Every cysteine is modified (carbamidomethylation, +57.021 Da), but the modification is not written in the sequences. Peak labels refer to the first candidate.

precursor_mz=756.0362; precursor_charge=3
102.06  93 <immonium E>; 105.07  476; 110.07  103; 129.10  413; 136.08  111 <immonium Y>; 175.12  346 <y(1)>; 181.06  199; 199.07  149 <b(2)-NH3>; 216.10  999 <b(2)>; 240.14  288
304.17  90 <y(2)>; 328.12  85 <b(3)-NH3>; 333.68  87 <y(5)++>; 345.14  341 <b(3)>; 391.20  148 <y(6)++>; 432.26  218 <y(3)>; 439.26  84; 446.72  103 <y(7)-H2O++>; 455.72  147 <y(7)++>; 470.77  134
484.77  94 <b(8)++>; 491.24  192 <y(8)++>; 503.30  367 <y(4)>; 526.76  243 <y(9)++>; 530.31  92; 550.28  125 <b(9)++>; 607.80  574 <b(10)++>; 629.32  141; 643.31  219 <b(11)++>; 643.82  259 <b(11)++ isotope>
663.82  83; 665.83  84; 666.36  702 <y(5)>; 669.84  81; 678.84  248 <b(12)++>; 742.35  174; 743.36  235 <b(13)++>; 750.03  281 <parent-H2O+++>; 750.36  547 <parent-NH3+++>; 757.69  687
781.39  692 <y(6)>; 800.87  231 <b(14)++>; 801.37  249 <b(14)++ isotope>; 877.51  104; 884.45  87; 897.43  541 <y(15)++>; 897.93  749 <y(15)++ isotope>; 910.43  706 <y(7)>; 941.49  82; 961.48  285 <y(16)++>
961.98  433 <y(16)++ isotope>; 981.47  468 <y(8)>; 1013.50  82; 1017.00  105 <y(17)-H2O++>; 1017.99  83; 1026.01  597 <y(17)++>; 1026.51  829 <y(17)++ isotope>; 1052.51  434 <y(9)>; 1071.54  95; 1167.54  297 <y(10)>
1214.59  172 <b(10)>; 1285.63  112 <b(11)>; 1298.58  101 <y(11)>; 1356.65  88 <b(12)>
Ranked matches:
1) SQEKPREIMDAAEDYAKER 99%
Mods: none
Formula: C94H152N28O35S
Precursor error: +7.6 ppm
Explained intensity: 80%
Bonds covered: 14 of 18
Species: Homo sapiens
Precursor neutral mass: 2265.087 Da
Stretches of unproven order: S1-Q2, P5-I8

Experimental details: Origin (species): Homo sapiens. Experimental condition: extract: whole proteome; method: triplex SILAC (light/medium/heavy), basic reversed-phase fractionation, Q Exactive; silac mix: light DMSO, medium lenalidomide 1 uM, heavy lenalidomide 10 uM; fraction: 16. Proteins were digested with trypsin. Precursor fragmentation: HCD.